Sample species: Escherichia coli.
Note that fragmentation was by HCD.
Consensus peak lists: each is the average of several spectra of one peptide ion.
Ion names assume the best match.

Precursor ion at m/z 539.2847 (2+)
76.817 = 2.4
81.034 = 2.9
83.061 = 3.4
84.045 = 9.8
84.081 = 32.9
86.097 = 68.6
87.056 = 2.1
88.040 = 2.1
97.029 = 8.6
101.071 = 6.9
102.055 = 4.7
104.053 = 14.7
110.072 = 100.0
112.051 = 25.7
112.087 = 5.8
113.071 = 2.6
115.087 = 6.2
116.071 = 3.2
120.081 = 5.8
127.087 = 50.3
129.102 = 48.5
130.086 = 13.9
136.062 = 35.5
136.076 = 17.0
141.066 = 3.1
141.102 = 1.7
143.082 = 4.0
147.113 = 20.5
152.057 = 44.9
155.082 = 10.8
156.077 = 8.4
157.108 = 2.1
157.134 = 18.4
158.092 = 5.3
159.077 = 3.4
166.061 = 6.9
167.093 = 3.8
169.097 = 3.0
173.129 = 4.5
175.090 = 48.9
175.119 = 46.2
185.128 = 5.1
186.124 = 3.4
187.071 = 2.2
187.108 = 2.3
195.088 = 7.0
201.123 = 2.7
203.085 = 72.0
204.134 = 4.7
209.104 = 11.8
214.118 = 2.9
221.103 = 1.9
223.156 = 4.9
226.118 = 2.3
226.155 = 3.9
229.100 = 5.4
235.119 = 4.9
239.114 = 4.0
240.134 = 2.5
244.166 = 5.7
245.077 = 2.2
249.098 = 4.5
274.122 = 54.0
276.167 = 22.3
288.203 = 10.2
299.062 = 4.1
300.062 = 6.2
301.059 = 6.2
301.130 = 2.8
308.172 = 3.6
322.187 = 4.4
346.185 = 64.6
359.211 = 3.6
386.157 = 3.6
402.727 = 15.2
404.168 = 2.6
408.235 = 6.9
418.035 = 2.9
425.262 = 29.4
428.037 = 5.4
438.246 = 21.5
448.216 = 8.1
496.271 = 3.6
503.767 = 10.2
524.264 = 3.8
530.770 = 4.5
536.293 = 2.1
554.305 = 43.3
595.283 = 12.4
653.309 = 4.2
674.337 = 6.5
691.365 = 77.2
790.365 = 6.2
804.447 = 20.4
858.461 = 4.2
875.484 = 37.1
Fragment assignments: 175.119 -> y1+ +R; 288.203 -> y2+ +I; 425.262 -> y3+ +H; 554.305 -> y4+ +E; 691.365 -> y5+ +H; 346.185 -> y5++; 804.447 -> y6+ +I; 402.727 -> y6++; 875.484 -> y7+ +A; 438.246 -> y7++; 503.767 -> y8++ +M; 203.085 -> b2+ +AM; 274.122 -> b3+ +A; 524.264 -> b5+ +IH; 653.309 -> b6+ +E; 790.365 -> b7+ +H; 157.108 -> y1-H2O+; 158.092 -> y1-NH3+; 408.235 -> y3-NH3+; 536.293 -> y4-H2O+; 674.337 -> y5-NH3+; 858.461 -> y7-NH3+; 175.090 -> a2+; 496.271 -> a5+; 530.770 -> prec-NH3++; 157.134 -> AI-CO internal; 185.128 -> AI internal; 322.187 -> AIH internal; 386.157 -> HEH-H2O internal; 404.168 -> HEH internal; 84.045 -> imm. E-H2O; 86.097 -> imm. L/I; 102.055 -> imm. E; 104.053 -> imm. M; 110.072 -> imm. H; 112.087 -> imm. R-NH3
Best hit: AMAIHEHIR
Posterior probability: 99%
Elemental formula: C46H76N16O12S
Monoisotopic mass: 1076.5549 Da
Intensity explained: 61%
Protein match: Inner membrane protein YfdC (yfdC, P37327)
Position in protein: 37-45
Organism: Escherichia coli
Order not shown by the fragments: none